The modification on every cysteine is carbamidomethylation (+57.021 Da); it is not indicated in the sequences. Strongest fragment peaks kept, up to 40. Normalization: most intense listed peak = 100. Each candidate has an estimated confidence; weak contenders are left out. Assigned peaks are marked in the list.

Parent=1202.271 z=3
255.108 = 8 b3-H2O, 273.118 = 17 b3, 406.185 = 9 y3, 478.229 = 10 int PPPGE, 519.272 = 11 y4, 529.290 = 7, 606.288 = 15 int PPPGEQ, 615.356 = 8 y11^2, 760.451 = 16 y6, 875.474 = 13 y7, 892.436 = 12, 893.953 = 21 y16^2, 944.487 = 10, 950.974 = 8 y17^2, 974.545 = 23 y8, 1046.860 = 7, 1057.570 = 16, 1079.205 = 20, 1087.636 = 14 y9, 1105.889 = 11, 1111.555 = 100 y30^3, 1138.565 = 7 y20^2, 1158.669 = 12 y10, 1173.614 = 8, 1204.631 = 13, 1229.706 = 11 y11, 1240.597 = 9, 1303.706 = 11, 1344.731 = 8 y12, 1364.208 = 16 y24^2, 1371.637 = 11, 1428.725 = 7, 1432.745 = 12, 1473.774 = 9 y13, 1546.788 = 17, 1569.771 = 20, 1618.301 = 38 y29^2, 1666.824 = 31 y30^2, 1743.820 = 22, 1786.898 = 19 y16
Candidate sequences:
- NSAPPPGEQPLQLFVENPSEEDAAIVDKILACR	99%
Formula: C157H250N42O53S; Bonds covered: 16 of 32; Protein's organism: Mus musculus; Measured neutral mass: 3603.791 Da; Stretches of unproven order: N1-A3, P5-Q9, P10-L13, F14-E16, P18-E20, K28-I29, A31-R33

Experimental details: The biological source of the sample is Mus musculus. Run on Q Exactive Plus.